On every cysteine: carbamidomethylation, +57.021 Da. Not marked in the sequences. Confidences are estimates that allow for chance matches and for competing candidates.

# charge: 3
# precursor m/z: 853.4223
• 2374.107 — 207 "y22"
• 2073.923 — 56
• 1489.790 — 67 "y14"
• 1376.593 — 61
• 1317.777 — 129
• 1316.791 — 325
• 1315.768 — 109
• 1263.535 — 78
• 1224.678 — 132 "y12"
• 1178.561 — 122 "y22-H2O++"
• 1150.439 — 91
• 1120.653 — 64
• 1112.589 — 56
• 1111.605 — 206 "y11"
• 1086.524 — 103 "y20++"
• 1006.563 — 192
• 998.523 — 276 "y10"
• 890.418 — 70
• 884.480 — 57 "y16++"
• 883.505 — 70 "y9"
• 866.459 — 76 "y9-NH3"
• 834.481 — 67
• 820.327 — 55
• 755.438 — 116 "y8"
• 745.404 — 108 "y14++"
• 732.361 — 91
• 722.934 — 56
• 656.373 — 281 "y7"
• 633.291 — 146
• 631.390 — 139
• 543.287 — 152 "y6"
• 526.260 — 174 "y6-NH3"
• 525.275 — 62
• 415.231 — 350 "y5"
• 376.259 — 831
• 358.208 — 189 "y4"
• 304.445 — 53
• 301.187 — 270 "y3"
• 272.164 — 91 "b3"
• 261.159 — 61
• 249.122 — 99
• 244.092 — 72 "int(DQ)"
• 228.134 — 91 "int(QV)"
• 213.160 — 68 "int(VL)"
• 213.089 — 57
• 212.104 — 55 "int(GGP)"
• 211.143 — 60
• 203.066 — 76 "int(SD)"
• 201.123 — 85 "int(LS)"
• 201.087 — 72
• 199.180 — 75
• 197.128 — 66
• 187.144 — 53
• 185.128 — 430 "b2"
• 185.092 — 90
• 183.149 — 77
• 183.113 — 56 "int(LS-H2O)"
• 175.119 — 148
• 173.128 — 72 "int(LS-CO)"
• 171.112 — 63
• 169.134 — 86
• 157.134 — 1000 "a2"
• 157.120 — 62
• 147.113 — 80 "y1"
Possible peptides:
  ALSDSSTEFMHQIIDQVLQGGPGK: confident
Modified residues: none
Molecular formula: C110H176N30O38S
Precursor mass error: -1.2 ppm
Explained intensity: 57%
Bond coverage: 16 of 23
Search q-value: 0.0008
Protein's organism: Homo sapiens
Observed mass: 2557.245 Da
Order not shown by the fragments: A1-L2, S5-E8, F9-M10, H11-Q12, P22-G23

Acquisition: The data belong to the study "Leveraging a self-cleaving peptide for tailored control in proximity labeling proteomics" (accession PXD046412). Organism of origin: Homo sapiens. Recorded for this sample: material: cells; extract: streptavidin pull-down of biotinylated proteins. Proteins were cut into peptides with trypsin. Measurements were performed with Q Exactive HF as the instrument. Fragment peaks have been charge-reduced to 1+ wherever their charge could be determined.